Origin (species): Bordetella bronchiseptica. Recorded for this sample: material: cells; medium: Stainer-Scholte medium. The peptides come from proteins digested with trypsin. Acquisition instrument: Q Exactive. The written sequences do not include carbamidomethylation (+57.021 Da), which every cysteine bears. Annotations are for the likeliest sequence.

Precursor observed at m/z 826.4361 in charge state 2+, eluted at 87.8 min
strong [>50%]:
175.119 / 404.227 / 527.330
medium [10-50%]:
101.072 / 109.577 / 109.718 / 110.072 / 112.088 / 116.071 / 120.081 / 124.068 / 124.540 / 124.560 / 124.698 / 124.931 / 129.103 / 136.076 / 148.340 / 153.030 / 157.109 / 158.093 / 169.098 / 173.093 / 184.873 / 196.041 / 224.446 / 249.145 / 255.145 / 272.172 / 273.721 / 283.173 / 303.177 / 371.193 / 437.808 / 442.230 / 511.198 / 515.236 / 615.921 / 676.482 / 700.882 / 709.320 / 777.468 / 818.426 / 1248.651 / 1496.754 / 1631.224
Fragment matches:
ion	m/z
y1	175.119
y3	303.177
y4	404.227
b5	709.320
b10	1248.651
y1-18	157.109
y1-17	158.093
imm(H)	110.072
imm(R-17)	112.088
imm(Y)	136.076
Assignment: RHHYDVLIVDTAGR (prob. 90%)
Elemental formula: C72H114N24O21; Calculated mass: 1650.8590 Da; Mass error: -0.8 ppm; Matched intensity: 33%; Cleavages seen: 4 of 13; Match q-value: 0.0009; Source protein: Signal recognition particle protein (ffh, A0ABR4R9G1); Residues: 194-207; Protein's organism: Bordetella bronchiseptica; Measured neutral mass: 1650.858 Da